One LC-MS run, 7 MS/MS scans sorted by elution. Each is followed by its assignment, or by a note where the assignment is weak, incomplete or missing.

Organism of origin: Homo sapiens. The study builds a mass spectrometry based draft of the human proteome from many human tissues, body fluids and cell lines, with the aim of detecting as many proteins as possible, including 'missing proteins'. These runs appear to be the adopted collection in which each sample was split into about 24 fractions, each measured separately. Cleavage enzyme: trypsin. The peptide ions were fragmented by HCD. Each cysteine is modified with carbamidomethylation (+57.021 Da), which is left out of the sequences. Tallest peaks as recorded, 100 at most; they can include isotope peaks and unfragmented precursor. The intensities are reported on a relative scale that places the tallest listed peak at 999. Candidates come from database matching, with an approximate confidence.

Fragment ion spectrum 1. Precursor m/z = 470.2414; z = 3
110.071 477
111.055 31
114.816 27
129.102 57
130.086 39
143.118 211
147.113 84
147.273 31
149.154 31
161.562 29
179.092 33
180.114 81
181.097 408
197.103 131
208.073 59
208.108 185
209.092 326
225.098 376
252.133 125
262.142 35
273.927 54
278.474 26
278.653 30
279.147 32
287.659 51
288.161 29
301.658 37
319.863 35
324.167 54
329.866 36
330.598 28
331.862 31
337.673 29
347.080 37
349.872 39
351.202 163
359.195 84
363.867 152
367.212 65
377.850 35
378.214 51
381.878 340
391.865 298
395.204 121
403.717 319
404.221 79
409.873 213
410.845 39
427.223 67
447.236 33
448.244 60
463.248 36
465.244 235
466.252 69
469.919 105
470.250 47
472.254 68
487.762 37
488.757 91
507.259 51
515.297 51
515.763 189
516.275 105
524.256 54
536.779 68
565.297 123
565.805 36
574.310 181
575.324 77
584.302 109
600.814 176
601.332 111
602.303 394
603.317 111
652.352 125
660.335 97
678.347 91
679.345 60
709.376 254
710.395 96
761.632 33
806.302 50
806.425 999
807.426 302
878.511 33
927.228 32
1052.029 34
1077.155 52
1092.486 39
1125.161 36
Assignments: y7 = 806.425, imm. H = 110.071, a2 = 181.097, internal SH = 225.098, b2 = 209.092, y7^2 = 403.717, y7 13C = 807.426, y6 = 709.376, y9^2 = 515.763, y11^2 = 600.814, internal SH-CO = 197.103, a3 = 252.133, y5 = 652.352, y10^2 = 565.297, y7-NH3^2 = 395.204, y1 = 147.113, y3 = 359.195, y7^2 13C = 404.221, internal PGHR = 448.244, y1-H2O = 129.102, internal VSH = 324.167, y4 = 515.297, y1-NH3 = 130.086, y2 = 262.142
Top hit: [Gln->pyro-Glu]-QPAVSHPGHRPDK [very strong, 99%]
Formula: C61H93N21O18; Observed mass: 1407.702 Da

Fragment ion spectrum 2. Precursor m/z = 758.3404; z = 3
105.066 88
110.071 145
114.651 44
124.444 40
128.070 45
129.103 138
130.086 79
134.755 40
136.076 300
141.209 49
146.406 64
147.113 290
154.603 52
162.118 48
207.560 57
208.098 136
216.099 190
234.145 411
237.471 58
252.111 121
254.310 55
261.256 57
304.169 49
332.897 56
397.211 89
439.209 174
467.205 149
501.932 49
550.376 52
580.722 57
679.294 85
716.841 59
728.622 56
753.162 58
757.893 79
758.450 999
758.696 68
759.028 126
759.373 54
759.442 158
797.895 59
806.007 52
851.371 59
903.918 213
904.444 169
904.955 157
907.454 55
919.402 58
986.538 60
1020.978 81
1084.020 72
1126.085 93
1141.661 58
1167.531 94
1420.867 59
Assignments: y2 = 234.145, imm. Y = 136.076, y1 = 147.113, y15^2 = 903.918, b2 = 216.099, a4 = 439.209, b4 = 467.205, imm. H = 110.071, y1-H2O = 129.103, internal NH = 252.111, y3 = 397.211, y1-NH3 = 130.086
Top hit: SQNHPDSRAIM[Oxidation]YEETTYSK [strong, 90%]
Formula: C95H145N27O36S; Observed mass: 2271.999 Da

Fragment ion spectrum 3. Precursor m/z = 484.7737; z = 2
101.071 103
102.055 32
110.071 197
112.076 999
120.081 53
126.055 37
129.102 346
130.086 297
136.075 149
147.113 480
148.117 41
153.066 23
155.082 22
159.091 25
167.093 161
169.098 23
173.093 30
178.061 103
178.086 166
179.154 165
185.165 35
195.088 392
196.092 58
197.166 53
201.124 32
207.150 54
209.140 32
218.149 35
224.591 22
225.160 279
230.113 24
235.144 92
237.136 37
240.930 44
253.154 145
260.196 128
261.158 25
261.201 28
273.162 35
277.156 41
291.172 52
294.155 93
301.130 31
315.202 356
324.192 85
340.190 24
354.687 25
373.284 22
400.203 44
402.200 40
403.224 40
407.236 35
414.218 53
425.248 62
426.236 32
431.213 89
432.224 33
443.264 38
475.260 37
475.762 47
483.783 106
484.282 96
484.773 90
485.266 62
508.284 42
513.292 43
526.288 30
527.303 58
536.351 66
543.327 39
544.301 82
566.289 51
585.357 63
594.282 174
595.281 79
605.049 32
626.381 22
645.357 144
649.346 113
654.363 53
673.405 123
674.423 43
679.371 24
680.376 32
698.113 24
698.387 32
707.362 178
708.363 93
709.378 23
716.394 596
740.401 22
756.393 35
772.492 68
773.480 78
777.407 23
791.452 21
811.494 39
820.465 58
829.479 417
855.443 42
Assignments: a1 = 112.076, y7 = 716.394, y1 = 147.113, y8 = 829.479, y3 = 315.202, y1-H2O = 129.102, y1-NH3 = 130.086, a2 = 225.160, b2 = 253.154, y6 = 645.357, imm. Q = 101.071, b2-H2O = 235.144, precursor^2 = 484.773, b3 = 324.192, y4-H2O = 425.248, y1 13C = 148.117, internal ATTQ = 402.200, y4 = 443.264, y2 = 218.149, y2-NH3 = 201.124, y4-NH3 = 426.236, y7-H2O = 698.387, internal AT = 173.093, b5 = 526.288, internal TQ = 230.113, internal PA = 169.098, internal AT-H2O = 155.082
Top hit: [Acetyl]-PLATTQPAK [very strong, 99%]
Formula: C43H73N11O14; Observed mass: 967.533 Da

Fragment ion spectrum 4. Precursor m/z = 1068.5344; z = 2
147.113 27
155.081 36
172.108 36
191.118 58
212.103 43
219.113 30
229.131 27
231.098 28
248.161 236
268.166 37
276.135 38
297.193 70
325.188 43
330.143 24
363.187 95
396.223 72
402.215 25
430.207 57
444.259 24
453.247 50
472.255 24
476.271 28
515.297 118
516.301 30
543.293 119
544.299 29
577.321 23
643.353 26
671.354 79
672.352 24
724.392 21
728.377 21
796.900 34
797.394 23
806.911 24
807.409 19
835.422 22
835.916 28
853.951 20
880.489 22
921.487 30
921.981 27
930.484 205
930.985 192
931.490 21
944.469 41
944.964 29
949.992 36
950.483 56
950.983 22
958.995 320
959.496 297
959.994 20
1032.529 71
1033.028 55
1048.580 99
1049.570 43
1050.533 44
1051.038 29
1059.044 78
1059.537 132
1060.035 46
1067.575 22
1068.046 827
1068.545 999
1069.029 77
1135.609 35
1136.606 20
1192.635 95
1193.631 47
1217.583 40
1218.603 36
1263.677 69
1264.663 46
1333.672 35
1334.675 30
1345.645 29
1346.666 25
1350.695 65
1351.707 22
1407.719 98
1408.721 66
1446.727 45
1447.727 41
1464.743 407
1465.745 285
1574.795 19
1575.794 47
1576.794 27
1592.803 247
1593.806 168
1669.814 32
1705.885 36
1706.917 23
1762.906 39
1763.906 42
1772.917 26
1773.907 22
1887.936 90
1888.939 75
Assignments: precursor^2 13C = 1068.545, precursor^2 = 1068.046, y15 = 1464.743, y20^2 = 958.995, y20^2 13C = 959.496, y15 13C = 1465.745, y16 = 1592.803, y2 = 248.161, y19^2 = 930.484, y19^2 13C = 930.985, y16 13C = 1593.806, precursor-NH3^2 = 1059.537, b6 = 543.293, a6 = 515.297, y9 = 1048.580, y14 = 1407.719, y11 = 1192.635, y3 = 363.187, b20 = 1887.936, b7 = 671.354, precursor-H2O^2 = 1059.044, b20 13C = 1888.939, internal PGLQ = 396.223, y21^2 = 1032.529, y12 = 1263.677, y14 13C = 1408.721, y13 = 1350.695, a2 = 191.118, b5 = 430.207, y20-NH3^2 = 950.483, y21^2 13C = 1033.028, internal PGLQG = 453.247, y16-NH3 = 1575.794, y11 13C = 1193.631, precursor-NH3^2 13C = 1060.035, y15-H2O = 1446.727, internal GPG = 212.103, internal GPGL = 325.188, y18 13C = 1763.906, b20^2 = 944.469, y15-H2O 13C = 1447.727, y18 = 1762.906, b3 = 276.135, internal PGL = 268.166, y17 = 1705.885, internal GP = 155.081, y20-H2O^2 = 949.992, y13-NH3 = 1333.672, y10 = 1135.609, y16^2 = 796.900, y13-NH3 13C = 1334.675, b2 = 219.113, y19-H2O^2 = 921.487, a6 13C = 516.301, b6 13C = 544.299, b20^2 13C = 944.964, y4 = 476.271, y19-H2O^2 13C = 921.981, y16-NH3 13C = 1576.794, y1 = 147.113, a7 = 643.353, b19 = 1772.917, a5 = 402.215, b7 13C = 672.352, internal QGGS = 330.143, y16^2 13C = 797.394, y5 = 577.321, y7 = 880.489, y13 13C = 1351.707, b19 13C = 1773.907, y20-NH3^2 13C = 950.983, y19^2 13C2 = 931.490, b8 = 728.377, y6 = 724.392, y20^2 13C2 = 959.994, y10 13C = 1136.606, y16-H2O = 1574.795
Top hit: AFGPGLQGGSAGSPARFTIDTK via the M+1 peak [strong, 90%]
Formula: C94H147N27O30; Observed mass: 2135.054 Da (M+1 peak)

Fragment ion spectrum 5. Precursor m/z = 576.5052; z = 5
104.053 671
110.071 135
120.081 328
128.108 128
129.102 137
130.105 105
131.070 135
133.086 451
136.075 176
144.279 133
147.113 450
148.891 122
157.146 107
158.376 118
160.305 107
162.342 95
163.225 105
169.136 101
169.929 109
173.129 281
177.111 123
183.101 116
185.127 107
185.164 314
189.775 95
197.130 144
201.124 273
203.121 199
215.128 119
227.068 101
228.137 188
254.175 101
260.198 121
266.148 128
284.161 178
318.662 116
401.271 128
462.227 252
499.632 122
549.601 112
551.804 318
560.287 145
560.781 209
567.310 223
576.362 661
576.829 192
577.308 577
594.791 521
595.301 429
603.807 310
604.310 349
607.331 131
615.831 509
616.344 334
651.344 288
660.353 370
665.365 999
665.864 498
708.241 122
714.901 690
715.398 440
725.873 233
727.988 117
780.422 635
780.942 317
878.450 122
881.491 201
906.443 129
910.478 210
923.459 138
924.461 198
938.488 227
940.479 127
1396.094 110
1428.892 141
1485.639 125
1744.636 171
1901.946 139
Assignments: y12^2 = 665.365, y13^2 = 714.901, imm. M = 104.053, y14^2 = 780.422, b12-H2O^2 = 594.791, y11^2 = 615.831, y12^2 13C = 665.864, y1 = 147.113, y13^2 13C = 715.398, b13^2 = 660.353, b12^2 13C = 604.310, y10^2 = 551.804, b12^2 = 603.807, b13-H2O^2 = 651.344, y2-NH3 = 201.124, b9^2 = 462.227, b14^2 = 725.873, internal SPV = 284.161, b11^2 = 560.287, internal PV = 197.130, b18-H2O^2 = 923.459, y1-H2O = 129.102, imm. H = 110.071, y11-NH3^2 = 607.331, internal PV-CO = 169.136
Top hit: KN[Deamidated]GNHVANSPVSIMVVQSEIGDARRAK [moderate, 70%]; KNGN[Deamidated]HVANSPVSIMVVQSEIGDARRAK [very weak, 10%]; KNGNHVAN[Deamidated]SPVSIMVVQSEIGDARRAK [very weak, 10%]
Observed mass: 2877.490 Da

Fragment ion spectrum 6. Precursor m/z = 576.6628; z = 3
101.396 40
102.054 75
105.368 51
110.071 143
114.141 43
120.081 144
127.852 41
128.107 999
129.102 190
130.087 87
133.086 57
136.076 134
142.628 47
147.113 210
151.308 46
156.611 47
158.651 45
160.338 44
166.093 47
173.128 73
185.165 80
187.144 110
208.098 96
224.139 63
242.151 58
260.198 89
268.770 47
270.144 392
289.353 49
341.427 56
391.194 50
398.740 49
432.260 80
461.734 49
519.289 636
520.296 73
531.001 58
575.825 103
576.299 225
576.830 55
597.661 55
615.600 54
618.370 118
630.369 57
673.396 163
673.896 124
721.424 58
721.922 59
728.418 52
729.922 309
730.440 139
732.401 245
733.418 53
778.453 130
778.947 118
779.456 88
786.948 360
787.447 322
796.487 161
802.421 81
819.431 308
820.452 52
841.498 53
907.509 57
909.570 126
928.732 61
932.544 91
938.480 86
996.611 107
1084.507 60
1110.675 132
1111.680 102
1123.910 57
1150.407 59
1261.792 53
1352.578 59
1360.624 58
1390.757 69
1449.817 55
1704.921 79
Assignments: a1 = 128.107, y4 = 519.289, b2 = 270.144, y14^2 = 786.948, y14^2 13C = 787.447, y13^2 = 729.922, y7 = 819.431, y6 = 732.401, y1 = 147.113, y1-H2O = 129.102, b7-H2O = 778.453, b8 = 909.570, y5 = 618.370, b7-H2O 13C = 779.456, y1-NH3 = 130.087, y7-NH3 = 802.421, y3 = 432.260, imm. E = 102.054, y4 13C = 520.296, y13-NH3^2 13C = 721.922, y13-NH3^2 = 721.424, a2 = 242.151, b7^2 = 398.740
Top hit: [Acetyl]-LNLGRVTLSNVSERK [very strong, 99%]
Formula: C73H130N24O24; Observed mass: 1726.967 Da

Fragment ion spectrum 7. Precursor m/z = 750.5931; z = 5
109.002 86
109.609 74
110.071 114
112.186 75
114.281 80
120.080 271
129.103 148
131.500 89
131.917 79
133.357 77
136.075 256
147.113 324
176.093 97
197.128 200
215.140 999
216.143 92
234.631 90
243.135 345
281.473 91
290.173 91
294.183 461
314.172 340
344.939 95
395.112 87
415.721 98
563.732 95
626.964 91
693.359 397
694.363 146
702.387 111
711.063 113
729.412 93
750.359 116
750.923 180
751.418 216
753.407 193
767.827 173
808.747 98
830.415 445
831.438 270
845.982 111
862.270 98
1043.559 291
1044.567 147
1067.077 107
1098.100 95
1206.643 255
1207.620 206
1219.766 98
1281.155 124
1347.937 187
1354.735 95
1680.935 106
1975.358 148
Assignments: a2 = 215.140, y2 = 294.183, y7 = 830.415, y6 = 693.359, b2 = 243.135, b3 = 314.172, y1 = 147.113, imm. F = 120.080, imm. Y = 136.075, y3^2 = 197.128, y1-H2O = 129.103, y6 13C = 694.363, imm. H = 110.071, b7-H2O = 702.387, a2 13C = 216.143
Top hit: EIAVHIGDRDNAVRNAALNTIVTVYNVHGDQVFK [weak, 60%]
Observed mass: 3747.929 Da